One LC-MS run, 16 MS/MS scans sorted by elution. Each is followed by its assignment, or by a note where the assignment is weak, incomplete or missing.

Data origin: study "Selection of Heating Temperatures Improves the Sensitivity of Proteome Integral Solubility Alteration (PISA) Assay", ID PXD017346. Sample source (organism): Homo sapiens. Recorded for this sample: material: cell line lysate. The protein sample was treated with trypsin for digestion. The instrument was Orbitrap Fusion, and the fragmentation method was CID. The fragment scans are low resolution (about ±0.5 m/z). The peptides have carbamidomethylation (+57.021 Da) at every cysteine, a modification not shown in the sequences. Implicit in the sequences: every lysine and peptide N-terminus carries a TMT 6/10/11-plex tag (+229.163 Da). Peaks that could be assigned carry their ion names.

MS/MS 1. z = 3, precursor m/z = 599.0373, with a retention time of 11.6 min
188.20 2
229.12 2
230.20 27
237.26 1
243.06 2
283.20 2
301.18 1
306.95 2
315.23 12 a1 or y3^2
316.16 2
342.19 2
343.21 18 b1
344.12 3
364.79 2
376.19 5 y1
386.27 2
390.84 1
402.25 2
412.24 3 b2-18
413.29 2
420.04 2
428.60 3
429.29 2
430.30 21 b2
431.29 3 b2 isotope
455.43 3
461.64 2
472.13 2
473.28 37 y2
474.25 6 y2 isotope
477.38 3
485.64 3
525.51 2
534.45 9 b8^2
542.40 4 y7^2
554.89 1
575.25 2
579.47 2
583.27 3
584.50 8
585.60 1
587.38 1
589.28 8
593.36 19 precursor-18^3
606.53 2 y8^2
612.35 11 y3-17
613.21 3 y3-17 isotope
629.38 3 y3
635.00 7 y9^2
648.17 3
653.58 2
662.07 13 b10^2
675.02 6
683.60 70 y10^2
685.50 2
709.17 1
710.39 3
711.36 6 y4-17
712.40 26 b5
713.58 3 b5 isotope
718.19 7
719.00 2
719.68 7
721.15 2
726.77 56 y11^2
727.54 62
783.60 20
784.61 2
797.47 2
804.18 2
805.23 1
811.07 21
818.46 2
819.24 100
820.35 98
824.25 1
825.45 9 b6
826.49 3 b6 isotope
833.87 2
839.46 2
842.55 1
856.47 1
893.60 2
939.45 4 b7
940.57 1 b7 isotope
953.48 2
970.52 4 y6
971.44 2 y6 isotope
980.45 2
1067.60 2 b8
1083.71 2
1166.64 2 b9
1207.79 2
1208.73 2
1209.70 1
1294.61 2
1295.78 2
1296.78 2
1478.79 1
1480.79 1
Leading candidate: ISPGQINQVRPK (0.99)
Modified residues: only the fixed ones | Chemical formula: C74[13C]8H141N21[15N]2O21 | Intensity explained: 43% | Order not shown by the fragments: none

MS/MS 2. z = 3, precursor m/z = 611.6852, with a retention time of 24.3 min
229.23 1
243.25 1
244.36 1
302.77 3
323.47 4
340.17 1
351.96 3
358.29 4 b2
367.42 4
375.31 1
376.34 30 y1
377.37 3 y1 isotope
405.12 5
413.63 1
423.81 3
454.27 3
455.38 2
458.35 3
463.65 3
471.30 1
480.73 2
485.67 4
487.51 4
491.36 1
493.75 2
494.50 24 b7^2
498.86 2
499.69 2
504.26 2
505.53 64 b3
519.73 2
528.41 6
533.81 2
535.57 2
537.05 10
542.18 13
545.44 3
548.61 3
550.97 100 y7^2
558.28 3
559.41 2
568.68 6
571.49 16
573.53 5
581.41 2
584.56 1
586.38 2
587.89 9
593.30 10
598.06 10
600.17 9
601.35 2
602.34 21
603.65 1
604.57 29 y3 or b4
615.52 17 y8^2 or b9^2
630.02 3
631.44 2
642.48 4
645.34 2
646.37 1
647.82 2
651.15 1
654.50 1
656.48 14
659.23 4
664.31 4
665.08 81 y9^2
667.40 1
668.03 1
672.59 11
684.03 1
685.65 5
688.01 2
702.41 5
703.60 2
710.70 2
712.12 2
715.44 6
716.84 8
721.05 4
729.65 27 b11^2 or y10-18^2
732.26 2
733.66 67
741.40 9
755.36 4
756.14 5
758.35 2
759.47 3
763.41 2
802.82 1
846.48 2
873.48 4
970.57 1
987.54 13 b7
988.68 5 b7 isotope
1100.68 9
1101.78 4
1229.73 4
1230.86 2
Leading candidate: AGM[Oxidation]VQRVQNEVK (0.65)

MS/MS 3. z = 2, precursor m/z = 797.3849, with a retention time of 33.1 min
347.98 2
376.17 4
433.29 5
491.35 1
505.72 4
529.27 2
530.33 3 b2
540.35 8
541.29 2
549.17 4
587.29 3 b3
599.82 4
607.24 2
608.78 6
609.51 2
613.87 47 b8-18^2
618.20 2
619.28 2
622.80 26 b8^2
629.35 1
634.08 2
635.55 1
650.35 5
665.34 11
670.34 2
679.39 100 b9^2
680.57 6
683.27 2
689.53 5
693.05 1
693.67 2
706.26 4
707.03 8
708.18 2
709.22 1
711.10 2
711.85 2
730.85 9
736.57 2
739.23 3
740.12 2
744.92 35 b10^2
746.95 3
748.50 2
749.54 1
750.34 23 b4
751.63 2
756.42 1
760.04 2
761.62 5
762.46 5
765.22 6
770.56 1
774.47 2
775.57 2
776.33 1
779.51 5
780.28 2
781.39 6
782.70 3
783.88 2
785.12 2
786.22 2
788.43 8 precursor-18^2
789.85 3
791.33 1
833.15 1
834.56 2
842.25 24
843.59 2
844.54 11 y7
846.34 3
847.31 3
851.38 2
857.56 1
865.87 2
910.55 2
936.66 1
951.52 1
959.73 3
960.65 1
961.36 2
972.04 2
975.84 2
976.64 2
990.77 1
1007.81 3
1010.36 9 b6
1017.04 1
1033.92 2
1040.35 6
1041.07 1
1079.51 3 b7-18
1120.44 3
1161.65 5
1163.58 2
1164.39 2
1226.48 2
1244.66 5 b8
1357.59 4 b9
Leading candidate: YHGYPYSFLMS (0.99)
Modified residues: only the fixed ones | Chemical formula: C74[13C]4H105N14[15N]O19S | Intensity explained: 51% | Order not shown by the fragments: Y1-H2, P5-Y6, S7-F8

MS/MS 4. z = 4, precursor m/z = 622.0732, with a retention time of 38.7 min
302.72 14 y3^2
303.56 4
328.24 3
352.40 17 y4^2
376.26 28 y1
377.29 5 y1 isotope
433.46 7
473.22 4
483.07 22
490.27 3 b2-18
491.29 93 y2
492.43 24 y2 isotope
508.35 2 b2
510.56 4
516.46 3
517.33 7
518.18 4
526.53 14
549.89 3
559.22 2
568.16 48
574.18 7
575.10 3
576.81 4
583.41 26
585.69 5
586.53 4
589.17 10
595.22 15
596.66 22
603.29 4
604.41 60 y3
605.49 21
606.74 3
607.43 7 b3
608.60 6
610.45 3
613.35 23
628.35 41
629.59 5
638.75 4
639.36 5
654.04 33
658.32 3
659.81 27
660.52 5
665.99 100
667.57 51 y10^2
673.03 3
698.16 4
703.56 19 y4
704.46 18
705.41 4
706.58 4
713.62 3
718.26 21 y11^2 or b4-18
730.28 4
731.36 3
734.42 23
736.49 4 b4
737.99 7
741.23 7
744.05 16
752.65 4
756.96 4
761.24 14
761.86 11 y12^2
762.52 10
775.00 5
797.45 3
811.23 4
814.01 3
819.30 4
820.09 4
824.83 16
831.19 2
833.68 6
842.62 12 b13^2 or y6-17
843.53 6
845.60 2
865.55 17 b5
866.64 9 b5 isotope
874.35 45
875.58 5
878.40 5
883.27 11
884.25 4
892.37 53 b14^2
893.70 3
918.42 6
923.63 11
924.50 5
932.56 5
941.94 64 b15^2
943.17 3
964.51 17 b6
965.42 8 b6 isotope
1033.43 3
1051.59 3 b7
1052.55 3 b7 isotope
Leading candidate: MFVEEVSTGQECGVVLDK (0.99)
Modified residues: only the fixed ones | Chemical formula: C102[13C]8H179N23[15N]2O35S2 | Intensity explained: 41% | Order not shown by the fragments: M1-F2, G9-V14

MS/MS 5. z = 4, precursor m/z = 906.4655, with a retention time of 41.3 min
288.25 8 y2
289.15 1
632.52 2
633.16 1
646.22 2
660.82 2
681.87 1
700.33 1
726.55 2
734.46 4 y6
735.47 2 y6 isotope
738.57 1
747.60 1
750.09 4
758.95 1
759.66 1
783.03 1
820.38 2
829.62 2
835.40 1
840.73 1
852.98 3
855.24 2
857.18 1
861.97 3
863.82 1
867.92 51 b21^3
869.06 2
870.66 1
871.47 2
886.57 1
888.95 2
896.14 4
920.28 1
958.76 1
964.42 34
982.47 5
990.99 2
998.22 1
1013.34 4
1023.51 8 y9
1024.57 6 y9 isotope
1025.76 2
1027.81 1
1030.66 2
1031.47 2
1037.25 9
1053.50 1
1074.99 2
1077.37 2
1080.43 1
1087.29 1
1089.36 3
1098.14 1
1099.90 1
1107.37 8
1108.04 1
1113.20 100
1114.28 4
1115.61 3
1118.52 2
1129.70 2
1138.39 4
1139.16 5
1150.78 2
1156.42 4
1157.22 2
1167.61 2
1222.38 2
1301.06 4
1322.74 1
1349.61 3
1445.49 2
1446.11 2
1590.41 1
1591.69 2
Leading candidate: ETTRPFSNECLGTTRPVVPIDSSDFALDIR (0.90)
Modified residues: only the fixed ones | Chemical formula: C154[13C]4H253N42[15N]O52S | Intensity explained: 22% | Order not shown by the fragments: E1-D21, S22-D24, F25-D28, I29-R30

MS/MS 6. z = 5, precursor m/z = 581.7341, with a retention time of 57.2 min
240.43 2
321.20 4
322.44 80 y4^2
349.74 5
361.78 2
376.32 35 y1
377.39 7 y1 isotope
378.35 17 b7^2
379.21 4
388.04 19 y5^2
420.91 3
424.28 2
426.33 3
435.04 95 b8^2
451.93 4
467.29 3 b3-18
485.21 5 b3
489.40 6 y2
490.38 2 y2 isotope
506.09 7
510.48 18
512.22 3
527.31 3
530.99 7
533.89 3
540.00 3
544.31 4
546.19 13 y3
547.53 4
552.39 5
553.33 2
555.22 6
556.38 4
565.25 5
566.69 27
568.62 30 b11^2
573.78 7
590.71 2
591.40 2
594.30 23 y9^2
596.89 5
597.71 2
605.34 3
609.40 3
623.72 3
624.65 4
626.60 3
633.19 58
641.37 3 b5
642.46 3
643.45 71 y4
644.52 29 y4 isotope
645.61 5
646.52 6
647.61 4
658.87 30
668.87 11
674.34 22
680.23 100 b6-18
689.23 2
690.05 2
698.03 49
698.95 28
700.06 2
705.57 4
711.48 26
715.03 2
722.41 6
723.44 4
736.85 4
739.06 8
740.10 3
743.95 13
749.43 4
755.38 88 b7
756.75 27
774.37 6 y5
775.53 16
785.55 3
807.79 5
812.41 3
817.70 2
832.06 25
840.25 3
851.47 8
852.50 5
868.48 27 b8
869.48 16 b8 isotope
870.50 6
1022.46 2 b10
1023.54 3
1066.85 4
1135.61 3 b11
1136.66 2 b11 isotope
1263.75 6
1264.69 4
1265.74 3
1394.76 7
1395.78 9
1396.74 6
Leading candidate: GPTVGGGLPGIGVQGLEGNLQMPGIK (0.99)
Modified residues: only the fixed ones | Chemical formula: C123[13C]8H220N32[15N]2O37S | Intensity explained: 53% | Order not shown by the fragments: G1-T3, V4-G5, P9-G10, G12-E17, G18-Q21

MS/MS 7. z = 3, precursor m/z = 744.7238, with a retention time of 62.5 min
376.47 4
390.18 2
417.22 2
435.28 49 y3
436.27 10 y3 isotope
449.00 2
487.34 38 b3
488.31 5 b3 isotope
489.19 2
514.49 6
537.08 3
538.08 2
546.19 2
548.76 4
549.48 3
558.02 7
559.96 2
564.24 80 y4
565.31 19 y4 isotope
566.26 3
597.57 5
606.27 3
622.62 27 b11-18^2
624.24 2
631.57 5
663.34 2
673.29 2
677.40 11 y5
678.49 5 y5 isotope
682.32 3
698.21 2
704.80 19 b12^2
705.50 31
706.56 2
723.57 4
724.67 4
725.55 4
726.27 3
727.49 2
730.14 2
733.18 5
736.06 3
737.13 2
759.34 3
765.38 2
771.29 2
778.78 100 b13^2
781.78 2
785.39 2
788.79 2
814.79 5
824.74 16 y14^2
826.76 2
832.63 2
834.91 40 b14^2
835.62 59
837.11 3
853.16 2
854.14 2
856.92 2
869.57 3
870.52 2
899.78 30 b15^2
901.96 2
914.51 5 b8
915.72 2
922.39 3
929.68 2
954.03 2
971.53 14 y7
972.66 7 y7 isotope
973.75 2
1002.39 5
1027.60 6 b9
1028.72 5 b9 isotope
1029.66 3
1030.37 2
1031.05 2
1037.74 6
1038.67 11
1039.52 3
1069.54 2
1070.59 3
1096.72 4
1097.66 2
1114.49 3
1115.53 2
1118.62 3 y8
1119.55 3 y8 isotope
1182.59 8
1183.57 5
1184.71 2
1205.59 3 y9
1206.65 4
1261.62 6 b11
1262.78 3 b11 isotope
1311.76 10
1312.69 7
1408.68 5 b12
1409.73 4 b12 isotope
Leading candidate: TGVPGGSEISFFFLEPYR (0.99)
Modified residues: only the fixed ones | Chemical formula: C103[13C]4H155N22[15N]O29 | Intensity explained: 62% | Order not shown by the fragments: T1-V3, G5-E8, P16-R18

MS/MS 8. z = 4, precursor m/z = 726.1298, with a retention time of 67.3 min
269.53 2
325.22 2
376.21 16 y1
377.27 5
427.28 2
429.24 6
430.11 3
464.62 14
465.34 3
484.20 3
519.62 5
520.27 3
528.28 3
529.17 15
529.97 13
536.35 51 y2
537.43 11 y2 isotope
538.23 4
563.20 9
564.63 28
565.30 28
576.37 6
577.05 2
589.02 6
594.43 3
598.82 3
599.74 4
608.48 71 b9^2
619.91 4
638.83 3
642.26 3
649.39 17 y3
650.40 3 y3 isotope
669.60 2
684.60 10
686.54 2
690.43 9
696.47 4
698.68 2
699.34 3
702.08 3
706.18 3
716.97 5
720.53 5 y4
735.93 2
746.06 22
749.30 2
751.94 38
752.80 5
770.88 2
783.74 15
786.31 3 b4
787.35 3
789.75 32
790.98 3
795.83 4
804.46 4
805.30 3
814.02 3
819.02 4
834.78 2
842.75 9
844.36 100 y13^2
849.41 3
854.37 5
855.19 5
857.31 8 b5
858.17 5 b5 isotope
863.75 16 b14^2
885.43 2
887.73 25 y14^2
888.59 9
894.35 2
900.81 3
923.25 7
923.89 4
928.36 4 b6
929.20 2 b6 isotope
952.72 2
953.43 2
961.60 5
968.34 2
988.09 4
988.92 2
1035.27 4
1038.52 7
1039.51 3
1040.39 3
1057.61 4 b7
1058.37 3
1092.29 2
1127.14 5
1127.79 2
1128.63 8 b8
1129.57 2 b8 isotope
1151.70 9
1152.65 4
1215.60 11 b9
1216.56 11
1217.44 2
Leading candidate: FYDMAAEASPDAQVPVFLALCK (0.99)
Modified residues: only the fixed ones | Chemical formula: C127[13C]8H207N27[15N]2O37S2 | Intensity explained: 43% | Order not shown by the fragments: F1-M4, P10-V14, P15-L18

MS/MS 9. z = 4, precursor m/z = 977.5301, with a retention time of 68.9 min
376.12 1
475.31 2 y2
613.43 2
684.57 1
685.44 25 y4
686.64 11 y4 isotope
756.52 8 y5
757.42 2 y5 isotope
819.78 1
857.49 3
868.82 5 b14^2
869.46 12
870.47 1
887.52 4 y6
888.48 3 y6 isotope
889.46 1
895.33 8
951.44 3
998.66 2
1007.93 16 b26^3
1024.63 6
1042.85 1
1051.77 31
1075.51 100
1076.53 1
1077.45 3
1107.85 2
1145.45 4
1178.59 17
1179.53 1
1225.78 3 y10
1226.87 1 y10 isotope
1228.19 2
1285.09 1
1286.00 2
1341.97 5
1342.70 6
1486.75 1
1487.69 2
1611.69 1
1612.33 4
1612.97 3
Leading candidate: QGPPHINHDDPSLVPNVPYFDLPAGLMAPLVK (0.90)
Modified residues: only the fixed ones | Chemical formula: C175[13C]8H282N42[15N]2O48S | Intensity explained: 25% | Order not shown by the fragments: Q1-V14, P15-L22, P23-L26, P29-L30, V31-K32

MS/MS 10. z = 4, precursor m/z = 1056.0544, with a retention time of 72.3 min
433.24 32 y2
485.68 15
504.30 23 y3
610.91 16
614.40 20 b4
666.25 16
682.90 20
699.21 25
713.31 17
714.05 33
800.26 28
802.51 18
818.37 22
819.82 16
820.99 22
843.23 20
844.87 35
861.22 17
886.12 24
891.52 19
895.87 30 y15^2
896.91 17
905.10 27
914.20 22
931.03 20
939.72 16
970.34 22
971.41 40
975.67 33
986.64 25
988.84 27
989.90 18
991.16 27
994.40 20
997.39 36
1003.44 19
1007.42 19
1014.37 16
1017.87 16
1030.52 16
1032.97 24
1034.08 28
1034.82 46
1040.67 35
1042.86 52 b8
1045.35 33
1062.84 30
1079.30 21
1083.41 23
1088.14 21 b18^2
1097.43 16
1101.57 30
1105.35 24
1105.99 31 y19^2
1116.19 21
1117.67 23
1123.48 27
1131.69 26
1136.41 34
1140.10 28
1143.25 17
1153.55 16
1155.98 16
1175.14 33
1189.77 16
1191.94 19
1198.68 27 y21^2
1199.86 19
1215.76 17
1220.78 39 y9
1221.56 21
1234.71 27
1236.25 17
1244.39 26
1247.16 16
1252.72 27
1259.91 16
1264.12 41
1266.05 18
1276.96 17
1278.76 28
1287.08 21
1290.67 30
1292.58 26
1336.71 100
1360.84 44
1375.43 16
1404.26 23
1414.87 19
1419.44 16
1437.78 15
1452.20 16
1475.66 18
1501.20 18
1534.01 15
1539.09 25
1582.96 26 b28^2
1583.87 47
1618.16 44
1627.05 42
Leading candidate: ASLLVSNQNGNM[Oxidation]YTSSVYGSLASVLAQYSPQQLAGK (0.90)
Modified residues: oxidation on M12 | Chemical formula: C179[13C]8H300N46[15N]2O60S | Intensity explained: 12% | Order not shown by the fragments: A1-L4, V5-Q8, N9-S15, S16-V17, G19-L21, A22-Q27, S29-L33, G35-K36

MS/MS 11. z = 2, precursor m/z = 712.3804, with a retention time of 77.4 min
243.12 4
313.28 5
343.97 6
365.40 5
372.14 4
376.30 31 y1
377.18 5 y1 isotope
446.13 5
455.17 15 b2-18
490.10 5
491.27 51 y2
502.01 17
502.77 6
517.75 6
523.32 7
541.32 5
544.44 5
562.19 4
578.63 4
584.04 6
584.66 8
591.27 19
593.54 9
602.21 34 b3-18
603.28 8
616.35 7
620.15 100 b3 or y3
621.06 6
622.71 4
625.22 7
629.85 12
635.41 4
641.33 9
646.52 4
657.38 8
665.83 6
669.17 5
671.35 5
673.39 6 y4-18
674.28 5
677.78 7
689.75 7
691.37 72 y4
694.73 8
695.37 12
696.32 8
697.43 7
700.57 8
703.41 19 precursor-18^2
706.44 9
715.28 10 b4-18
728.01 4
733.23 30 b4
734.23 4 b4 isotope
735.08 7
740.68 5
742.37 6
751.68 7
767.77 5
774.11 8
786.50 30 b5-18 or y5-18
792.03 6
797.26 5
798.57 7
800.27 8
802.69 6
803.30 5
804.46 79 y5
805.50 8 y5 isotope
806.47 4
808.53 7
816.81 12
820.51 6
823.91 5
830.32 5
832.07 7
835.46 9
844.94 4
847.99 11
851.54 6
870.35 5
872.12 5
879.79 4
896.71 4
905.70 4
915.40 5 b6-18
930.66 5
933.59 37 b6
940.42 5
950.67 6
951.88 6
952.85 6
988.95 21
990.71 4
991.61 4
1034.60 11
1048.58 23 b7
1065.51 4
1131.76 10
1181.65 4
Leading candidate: DQM[Oxidation]IAEDK (0.99)
Modified residues: oxidation on M3 | Chemical formula: C54[13C]8H104N12[15N]2O21S | Intensity explained: 50% | Order not shown by the fragments: D1-M3, A5-E6

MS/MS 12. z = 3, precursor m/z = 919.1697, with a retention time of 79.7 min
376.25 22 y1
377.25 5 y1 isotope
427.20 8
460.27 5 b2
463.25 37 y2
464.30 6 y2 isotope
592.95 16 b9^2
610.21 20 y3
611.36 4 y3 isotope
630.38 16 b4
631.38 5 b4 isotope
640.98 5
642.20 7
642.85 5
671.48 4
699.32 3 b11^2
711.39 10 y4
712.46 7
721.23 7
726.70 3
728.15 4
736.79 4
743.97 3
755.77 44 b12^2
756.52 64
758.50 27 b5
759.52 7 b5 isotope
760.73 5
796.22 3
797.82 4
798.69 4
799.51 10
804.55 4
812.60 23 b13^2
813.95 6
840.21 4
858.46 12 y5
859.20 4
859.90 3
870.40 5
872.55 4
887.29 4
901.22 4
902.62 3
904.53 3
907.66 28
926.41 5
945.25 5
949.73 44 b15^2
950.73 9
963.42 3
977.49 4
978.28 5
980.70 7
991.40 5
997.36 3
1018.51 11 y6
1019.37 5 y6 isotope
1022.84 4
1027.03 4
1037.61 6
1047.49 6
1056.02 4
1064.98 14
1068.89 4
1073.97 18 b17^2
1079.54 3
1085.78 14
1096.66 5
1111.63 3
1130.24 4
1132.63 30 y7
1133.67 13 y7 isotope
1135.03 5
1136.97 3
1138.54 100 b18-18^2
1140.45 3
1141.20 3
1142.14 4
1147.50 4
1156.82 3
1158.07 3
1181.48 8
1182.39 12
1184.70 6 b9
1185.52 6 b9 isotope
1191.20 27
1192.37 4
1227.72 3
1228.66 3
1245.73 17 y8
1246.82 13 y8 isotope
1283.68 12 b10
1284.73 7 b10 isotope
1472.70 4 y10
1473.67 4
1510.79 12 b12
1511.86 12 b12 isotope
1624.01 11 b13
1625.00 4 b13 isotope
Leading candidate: MVAVQPTEVVNILNCFTFSK (0.99)
Modified residues: only the fixed ones | Chemical formula: C119[13C]8H205N27[15N]2O34S2 | Intensity explained: 58% | Order not shown by the fragments: M1-V2, A3-V4, P6-V9

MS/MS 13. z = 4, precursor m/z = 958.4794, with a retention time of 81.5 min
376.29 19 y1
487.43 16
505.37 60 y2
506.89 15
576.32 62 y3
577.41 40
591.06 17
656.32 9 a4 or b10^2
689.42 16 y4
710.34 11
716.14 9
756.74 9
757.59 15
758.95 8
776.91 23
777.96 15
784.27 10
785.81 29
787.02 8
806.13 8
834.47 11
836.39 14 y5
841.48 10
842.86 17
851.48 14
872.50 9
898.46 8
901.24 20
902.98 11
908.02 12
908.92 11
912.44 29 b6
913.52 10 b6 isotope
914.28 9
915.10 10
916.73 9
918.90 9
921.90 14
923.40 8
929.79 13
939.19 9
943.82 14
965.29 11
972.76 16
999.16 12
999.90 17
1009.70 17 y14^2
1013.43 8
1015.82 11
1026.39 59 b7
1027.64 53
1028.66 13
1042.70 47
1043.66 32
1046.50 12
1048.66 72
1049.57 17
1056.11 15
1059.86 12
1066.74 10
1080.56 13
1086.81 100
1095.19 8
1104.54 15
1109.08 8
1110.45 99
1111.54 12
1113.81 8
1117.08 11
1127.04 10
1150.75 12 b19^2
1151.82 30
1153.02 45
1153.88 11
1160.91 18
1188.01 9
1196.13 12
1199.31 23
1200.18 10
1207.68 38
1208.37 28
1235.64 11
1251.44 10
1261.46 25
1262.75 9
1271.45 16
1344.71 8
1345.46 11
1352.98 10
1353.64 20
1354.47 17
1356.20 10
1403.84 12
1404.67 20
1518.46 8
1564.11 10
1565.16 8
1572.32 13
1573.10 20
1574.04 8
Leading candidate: LPDEVENPGMNSGMLEEDLIQYYQFLAEK (0.90)
Modified residues: only the fixed ones | Chemical formula: C165[13C]8H266N36[15N]2O55S2 | Intensity explained: 16% | Order not shown by the fragments: L1-E6, P8-L15, E16-L19, I20-Q24

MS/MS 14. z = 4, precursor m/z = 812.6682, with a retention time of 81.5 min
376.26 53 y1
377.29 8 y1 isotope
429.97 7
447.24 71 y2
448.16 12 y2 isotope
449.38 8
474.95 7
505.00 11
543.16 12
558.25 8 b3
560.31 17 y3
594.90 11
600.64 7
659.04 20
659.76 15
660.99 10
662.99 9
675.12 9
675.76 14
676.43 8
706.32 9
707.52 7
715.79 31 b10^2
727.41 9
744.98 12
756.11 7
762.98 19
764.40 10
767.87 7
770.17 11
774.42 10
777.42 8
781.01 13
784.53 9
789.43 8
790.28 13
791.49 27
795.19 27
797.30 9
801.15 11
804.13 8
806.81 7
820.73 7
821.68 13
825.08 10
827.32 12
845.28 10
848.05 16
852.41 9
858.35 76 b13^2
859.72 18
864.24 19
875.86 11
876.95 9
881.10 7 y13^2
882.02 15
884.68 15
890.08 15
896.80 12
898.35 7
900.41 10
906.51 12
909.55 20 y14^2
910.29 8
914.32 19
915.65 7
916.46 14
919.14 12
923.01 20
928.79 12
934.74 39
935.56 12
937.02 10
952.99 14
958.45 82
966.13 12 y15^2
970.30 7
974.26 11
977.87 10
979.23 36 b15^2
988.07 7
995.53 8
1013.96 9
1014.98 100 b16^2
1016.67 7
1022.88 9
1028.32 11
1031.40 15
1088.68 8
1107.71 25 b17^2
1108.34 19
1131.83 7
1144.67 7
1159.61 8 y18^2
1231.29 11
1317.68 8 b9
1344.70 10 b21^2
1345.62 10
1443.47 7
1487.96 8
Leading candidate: SLQENEEEEIGNLELAWDMLDLAK (0.99)
Modified residues: only the fixed ones | Chemical formula: C136[13C]8H229N31[15N]2O49S | Intensity explained: 33% | Order not shown by the fragments: S1-Q3, E4-E6, N12-L13, E14-L15, D18-D21

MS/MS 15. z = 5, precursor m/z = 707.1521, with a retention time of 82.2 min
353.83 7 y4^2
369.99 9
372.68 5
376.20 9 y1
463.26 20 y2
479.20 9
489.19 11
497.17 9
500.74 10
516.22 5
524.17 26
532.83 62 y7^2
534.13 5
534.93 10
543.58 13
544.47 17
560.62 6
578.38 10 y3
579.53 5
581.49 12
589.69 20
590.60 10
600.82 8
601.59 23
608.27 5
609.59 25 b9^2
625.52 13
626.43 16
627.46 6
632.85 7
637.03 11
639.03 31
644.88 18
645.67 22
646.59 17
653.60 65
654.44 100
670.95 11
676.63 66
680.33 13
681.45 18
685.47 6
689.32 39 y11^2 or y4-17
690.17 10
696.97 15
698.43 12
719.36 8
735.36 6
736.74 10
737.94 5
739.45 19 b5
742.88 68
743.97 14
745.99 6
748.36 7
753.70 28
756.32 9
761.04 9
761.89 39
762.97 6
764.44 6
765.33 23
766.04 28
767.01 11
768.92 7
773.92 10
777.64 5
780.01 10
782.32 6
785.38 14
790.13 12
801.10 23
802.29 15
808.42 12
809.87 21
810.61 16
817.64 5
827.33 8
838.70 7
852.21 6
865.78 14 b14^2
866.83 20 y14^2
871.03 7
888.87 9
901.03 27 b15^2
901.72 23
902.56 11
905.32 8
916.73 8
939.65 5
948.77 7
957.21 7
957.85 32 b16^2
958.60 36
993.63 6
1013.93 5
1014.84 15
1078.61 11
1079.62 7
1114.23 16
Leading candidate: HSADVMSEMAQIAEALLQAGANPNM[Oxidation]QDSK (0.99)
Modified residues: oxidation on M25 | Chemical formula: C141[13C]8H245N39[15N]2O51S3 | Intensity explained: 18% | Order not shown by the fragments: H1-V5, M6-M9, A10-E14, L17-N22, P23-M25

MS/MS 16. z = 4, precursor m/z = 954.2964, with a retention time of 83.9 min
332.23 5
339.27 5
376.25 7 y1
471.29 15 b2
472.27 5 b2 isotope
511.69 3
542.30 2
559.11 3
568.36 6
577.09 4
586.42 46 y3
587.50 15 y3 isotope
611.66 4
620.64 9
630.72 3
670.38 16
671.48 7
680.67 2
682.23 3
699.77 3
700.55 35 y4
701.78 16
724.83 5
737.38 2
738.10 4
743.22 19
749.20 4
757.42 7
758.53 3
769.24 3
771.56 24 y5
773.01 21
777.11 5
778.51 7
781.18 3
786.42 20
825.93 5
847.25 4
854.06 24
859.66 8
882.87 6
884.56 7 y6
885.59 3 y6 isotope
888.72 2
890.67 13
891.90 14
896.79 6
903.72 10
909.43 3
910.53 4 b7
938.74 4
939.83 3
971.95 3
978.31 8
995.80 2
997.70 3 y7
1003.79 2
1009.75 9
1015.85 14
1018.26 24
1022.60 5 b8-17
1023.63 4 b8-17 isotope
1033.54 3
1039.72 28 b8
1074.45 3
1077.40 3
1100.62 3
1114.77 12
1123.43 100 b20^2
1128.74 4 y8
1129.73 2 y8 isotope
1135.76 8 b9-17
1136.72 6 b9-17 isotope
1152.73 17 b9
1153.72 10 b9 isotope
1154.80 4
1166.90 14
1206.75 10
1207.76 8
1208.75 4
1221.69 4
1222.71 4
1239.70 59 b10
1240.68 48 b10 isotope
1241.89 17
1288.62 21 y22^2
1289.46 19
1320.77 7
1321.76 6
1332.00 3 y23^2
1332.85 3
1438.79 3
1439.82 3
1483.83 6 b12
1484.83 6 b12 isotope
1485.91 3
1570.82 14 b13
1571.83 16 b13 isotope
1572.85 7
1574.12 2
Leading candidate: LQPPSGTELSPFSPIQPPAAITQVMLLANPLK (0.99)
Modified residues: only the fixed ones | Chemical formula: C170[13C]8H291N39[15N]2O48S | Intensity explained: 51% | Order not shown by the fragments: L1-Q2, P3-T7, P11-F12, P14-A20, I21-V24, P30-L31